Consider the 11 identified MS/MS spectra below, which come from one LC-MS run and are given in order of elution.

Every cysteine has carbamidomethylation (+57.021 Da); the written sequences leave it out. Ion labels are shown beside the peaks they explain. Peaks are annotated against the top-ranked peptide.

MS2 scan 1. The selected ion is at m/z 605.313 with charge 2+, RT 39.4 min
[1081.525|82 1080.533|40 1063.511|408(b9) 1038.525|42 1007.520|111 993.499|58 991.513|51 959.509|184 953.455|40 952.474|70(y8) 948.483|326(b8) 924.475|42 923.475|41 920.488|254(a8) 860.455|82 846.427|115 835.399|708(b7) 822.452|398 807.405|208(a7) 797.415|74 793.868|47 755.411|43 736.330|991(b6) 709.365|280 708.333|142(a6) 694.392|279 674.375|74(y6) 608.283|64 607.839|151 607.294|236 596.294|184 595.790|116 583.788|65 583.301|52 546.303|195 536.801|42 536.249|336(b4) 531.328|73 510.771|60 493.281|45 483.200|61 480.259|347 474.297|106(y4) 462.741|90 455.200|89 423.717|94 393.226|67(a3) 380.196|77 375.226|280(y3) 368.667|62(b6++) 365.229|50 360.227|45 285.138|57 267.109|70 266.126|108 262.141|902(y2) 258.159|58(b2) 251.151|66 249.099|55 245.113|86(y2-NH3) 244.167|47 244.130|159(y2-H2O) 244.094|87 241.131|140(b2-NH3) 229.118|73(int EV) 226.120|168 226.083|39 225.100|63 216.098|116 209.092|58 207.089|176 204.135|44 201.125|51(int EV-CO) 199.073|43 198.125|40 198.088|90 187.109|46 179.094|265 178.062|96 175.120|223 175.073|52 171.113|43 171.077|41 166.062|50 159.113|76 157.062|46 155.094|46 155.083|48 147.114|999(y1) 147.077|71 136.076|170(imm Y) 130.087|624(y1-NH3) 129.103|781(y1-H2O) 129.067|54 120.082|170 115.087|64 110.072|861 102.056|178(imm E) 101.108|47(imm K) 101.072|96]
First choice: TRYDAEVLDK
Confidence: almost certain
Looks chimeric with: QSFHYGSLNR, charge 2, m/z 604.80; its peaks: 175.120: y1, 216.098: b2, 546.303: y5, 709.365: y6, 846.427: y7, 993.499: y8, 1080.533: y9

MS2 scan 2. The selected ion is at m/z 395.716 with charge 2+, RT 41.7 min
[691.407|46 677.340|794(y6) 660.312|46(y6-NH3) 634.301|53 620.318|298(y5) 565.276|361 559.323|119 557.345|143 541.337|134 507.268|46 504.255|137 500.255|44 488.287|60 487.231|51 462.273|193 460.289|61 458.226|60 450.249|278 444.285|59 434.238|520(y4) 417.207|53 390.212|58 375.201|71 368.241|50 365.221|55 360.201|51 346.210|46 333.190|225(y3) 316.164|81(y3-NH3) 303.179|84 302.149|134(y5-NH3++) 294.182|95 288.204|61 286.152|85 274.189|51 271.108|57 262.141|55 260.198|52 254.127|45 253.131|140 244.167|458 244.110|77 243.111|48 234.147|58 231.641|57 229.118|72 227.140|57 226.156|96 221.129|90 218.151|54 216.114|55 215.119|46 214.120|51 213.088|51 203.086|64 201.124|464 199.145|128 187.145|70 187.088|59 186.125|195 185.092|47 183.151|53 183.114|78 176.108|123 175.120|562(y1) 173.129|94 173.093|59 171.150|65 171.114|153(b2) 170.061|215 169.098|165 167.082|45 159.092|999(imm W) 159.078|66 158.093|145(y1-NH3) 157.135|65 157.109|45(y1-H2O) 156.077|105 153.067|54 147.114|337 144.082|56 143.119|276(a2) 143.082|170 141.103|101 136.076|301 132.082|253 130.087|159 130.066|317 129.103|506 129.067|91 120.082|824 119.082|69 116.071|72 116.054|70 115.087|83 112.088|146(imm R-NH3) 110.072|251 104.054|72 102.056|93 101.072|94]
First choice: LGWTGTR
Confidence: almost certain

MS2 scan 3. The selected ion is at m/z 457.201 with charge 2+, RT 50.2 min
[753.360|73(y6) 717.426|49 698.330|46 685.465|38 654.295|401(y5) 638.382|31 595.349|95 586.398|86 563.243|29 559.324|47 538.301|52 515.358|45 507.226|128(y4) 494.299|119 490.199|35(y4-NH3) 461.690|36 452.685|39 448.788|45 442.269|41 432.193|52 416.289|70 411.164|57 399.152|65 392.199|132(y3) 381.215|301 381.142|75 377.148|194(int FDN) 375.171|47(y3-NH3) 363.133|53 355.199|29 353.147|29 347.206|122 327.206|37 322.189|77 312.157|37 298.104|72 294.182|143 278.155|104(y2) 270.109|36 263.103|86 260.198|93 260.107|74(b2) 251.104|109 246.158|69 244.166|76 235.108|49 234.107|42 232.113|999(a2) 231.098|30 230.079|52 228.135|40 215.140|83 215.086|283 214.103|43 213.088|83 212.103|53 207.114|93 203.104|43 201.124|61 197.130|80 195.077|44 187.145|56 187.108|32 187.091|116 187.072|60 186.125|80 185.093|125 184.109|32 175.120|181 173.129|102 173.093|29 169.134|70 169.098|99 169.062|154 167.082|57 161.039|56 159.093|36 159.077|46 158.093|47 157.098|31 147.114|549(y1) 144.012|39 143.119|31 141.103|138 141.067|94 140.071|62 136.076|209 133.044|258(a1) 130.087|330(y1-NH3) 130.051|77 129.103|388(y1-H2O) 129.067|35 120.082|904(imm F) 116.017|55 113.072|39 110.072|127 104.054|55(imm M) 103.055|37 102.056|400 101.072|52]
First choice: CVFDNMK
Confidence: almost certain

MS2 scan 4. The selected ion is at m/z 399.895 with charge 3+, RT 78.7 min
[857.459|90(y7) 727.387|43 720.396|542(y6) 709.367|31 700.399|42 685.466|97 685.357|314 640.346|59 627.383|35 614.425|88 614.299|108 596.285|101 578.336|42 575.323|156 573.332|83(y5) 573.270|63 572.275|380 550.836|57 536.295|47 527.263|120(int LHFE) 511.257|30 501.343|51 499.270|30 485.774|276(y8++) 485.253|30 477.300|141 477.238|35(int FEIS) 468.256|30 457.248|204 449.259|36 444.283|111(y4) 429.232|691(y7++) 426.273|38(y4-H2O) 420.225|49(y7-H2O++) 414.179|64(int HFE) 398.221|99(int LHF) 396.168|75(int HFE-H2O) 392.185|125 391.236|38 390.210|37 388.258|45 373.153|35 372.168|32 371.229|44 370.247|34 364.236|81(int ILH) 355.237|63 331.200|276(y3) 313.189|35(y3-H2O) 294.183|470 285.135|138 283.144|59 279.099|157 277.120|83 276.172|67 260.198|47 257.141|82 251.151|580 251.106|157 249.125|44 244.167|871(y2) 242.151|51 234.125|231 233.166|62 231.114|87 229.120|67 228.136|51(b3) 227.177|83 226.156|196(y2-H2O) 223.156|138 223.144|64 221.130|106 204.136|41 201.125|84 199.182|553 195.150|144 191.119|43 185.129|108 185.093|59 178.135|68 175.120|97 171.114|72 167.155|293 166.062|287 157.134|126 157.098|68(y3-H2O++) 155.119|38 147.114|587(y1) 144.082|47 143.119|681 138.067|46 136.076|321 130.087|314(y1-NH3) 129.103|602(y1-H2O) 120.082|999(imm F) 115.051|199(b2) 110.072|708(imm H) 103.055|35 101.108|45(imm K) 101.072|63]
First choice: GGILHFEISPK
Confidence: almost certain

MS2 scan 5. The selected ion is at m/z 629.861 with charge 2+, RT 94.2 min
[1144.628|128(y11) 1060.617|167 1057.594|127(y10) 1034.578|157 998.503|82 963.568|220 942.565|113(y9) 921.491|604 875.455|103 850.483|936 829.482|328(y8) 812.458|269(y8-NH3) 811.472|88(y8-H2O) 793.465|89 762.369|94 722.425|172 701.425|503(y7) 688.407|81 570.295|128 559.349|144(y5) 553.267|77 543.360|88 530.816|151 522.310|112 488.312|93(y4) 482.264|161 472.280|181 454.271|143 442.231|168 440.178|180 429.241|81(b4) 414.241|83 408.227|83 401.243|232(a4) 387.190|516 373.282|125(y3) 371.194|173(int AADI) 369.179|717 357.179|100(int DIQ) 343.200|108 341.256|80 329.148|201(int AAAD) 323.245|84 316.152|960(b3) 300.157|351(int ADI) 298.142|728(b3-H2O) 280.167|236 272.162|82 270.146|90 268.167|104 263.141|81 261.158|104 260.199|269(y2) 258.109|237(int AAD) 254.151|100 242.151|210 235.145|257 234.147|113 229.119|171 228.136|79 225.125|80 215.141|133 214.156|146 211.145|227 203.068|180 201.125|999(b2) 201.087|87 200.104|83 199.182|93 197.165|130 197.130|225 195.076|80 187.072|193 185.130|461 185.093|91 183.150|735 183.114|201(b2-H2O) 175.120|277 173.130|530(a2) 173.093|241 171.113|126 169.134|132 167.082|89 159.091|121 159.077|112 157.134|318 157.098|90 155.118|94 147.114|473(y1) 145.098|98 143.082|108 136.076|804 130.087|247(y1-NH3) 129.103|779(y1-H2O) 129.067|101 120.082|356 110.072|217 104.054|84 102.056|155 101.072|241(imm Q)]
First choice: LSDIQAAADIIK as its M+1 isotope
Confidence: highly likely

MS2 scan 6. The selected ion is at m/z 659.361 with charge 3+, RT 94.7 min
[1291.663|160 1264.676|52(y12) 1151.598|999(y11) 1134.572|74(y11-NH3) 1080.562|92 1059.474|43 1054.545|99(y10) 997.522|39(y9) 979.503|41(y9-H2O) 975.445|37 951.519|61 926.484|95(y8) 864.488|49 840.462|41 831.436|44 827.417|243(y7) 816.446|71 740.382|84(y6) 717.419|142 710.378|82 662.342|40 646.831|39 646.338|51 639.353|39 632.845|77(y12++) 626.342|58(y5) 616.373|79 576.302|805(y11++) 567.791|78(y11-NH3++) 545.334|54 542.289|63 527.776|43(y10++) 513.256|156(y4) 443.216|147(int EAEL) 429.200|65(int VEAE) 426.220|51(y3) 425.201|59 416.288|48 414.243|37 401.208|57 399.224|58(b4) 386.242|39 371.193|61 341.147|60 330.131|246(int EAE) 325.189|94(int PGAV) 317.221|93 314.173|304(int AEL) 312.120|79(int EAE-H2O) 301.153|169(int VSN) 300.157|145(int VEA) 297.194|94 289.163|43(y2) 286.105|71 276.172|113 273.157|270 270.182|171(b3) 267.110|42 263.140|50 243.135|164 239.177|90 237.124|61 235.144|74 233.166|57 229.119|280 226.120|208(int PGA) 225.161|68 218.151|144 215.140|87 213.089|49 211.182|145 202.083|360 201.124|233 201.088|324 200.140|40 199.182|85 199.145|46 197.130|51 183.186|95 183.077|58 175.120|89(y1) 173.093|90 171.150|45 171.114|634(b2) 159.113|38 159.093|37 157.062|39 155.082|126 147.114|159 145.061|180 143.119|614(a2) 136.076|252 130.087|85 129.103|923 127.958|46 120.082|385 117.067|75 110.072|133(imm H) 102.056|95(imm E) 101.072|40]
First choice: AVVEAELIPGAVSNISHNR
Confidence: almost certain

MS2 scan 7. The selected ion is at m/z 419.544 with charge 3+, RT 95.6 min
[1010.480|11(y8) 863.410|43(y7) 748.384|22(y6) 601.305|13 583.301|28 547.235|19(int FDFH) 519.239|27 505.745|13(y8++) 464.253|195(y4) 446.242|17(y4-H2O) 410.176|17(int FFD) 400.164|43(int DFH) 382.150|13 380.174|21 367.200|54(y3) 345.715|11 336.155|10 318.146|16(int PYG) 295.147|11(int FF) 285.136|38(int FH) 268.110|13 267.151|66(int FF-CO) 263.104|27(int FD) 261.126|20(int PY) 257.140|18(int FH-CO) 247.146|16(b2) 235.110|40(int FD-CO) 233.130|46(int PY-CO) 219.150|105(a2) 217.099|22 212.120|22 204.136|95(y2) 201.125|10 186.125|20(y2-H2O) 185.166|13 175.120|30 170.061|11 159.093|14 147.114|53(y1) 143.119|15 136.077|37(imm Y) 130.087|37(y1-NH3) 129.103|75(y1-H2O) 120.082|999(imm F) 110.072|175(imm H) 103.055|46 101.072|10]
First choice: VFFDFHPYGK
Confidence: almost certain

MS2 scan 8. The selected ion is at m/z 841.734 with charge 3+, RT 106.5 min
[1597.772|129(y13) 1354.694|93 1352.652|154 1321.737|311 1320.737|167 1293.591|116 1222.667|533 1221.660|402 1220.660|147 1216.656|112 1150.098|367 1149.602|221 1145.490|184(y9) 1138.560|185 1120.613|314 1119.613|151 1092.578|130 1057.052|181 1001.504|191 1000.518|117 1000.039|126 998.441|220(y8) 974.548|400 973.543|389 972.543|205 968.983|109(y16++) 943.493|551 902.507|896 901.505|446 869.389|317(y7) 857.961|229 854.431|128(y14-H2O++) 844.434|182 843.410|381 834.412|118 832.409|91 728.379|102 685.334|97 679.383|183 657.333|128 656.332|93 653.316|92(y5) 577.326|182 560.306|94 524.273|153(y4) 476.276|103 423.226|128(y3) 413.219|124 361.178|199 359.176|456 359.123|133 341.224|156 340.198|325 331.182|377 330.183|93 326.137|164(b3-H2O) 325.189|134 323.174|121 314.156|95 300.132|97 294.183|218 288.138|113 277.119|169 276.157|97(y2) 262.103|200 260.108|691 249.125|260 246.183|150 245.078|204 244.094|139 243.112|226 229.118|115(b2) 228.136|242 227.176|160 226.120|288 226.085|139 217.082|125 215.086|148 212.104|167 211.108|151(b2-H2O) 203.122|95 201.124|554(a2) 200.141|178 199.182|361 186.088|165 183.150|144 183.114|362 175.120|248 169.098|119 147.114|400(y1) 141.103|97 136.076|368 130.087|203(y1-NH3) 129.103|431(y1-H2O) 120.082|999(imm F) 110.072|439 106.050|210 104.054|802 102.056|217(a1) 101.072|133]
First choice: EVDENPNKPIELFESEETFEK
Confidence: almost certain

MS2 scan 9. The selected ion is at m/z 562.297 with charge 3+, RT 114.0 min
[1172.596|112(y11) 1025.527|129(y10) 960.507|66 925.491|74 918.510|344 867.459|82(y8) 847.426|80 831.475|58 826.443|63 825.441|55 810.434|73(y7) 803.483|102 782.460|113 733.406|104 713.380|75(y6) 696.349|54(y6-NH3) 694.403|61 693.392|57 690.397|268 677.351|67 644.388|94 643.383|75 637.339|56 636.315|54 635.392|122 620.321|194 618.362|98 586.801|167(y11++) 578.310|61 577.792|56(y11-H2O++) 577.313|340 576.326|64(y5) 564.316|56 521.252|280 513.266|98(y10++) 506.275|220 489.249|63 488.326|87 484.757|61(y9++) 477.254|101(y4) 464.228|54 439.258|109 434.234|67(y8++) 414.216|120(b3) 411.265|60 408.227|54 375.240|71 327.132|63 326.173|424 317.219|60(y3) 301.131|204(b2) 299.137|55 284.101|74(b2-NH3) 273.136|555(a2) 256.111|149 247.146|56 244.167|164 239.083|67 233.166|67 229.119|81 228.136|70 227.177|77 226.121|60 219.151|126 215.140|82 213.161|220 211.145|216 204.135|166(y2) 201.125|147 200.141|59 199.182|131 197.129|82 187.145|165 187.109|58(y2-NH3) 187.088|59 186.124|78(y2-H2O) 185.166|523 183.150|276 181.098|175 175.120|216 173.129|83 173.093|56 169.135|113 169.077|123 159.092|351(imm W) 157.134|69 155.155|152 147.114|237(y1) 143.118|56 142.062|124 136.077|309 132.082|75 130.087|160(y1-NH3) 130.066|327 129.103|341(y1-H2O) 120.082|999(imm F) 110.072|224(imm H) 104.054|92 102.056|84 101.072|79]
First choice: NWLVFGTGPHVCLGK
Confidence: almost certain

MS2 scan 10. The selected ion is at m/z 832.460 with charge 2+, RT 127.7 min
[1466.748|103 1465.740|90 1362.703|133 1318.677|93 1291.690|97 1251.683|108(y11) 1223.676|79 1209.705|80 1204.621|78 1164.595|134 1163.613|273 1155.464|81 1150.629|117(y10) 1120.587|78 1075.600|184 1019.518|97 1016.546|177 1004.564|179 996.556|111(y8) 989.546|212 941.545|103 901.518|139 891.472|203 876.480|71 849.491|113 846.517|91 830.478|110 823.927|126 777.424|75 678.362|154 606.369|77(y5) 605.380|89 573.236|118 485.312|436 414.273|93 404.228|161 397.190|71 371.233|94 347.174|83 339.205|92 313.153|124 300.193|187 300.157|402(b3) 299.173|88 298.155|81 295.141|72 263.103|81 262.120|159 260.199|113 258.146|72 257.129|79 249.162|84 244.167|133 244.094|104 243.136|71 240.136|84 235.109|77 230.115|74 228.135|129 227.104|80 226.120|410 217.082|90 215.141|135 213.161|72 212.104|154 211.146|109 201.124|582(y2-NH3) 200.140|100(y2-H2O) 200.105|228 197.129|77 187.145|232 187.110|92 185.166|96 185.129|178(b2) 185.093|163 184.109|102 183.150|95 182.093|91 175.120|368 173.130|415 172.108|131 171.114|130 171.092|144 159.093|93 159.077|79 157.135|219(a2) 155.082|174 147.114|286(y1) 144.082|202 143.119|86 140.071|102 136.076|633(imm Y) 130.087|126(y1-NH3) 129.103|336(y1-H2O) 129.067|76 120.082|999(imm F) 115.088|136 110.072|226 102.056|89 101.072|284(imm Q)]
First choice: ALDITGPYNIQFIAK
Confidence: almost certain
Looks chimeric with: QAFNEALNVFNLER, charge 2, m/z 832.93; its peaks: 175.120: y1, 200.105: b2, 347.174: b3, 678.362: y5, 777.424: y6, 891.472: y7, 1004.564: y8, 1075.600: y9, 1318.677: y11

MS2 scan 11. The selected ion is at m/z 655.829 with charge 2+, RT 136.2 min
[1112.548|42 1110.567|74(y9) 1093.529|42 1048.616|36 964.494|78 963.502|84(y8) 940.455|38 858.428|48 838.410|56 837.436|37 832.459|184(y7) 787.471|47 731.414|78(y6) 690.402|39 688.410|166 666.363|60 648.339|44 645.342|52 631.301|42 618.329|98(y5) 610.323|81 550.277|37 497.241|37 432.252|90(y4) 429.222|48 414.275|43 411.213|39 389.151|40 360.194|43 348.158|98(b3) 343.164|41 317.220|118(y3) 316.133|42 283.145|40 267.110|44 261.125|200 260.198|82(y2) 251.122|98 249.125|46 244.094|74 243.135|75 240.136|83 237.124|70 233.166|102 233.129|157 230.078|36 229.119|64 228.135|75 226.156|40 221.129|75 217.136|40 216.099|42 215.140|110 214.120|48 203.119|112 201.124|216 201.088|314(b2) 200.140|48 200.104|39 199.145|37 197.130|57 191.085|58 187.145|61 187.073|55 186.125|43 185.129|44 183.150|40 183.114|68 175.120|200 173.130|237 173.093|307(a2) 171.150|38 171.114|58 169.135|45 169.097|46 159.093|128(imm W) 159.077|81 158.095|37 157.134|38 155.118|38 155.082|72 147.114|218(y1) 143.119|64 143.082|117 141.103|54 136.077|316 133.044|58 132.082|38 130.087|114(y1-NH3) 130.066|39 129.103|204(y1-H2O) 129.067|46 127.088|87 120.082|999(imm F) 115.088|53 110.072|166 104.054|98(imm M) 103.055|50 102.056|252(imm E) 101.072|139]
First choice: AEFMTLWDGLK
Confidence: almost certain

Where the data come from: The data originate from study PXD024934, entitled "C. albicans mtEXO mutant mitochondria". Sample species: Candida albicans. Protein digestion was performed with trypsin. The peptide ions were fragmented by HCD; the mass spectrometer was LTQ Orbitrap Elite.